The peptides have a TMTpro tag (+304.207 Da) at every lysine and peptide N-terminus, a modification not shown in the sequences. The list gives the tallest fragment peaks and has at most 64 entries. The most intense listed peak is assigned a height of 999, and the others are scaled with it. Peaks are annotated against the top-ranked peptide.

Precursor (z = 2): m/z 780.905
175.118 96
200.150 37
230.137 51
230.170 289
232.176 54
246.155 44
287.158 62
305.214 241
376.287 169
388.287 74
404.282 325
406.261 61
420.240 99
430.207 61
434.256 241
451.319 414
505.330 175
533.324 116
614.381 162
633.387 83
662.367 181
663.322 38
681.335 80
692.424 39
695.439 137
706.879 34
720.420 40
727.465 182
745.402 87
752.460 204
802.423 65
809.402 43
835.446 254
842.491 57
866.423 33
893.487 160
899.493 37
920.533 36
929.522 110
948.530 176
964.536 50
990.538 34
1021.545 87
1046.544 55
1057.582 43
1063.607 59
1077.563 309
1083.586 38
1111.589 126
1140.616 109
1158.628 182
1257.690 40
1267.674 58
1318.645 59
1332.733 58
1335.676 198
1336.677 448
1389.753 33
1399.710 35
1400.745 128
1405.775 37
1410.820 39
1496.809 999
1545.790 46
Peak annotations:
- y1, 175.12
- y2, 246.16
- b1, 420.24
- b4, 681.34
- b6, 893.49
- b7, 1021.55
- y9-64, 990.54
- y10-64, 1077.56
- b4-18, 663.32
- whole tag, 305.21
Best candidate: DSSSVIQFM[+15.9949]AR
How sure: fairly high
Lower-ranked matches: none in contention
Mods: oxidation on M9 | Elemental formula: C60[13C]7H110N16[15N]2O22S | Monoisotopic mass: 1559.7938 Da | Protein's organism: Mus musculus | Neutral mass: 1559.795 Da

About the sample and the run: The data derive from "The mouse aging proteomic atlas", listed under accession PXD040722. organism=Mus musculus. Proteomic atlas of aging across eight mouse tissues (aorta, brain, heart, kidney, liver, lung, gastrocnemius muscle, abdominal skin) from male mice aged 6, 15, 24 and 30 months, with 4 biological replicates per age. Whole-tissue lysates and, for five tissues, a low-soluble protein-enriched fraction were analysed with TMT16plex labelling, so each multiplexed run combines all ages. Sample conditions: strain: C57BL/6J; genotype: wild type; mixed in run: ages 6, 15, 24 and 30 months. Digestion: trypsin. Instrument of acquisition: Orbitrap Fusion Lumos.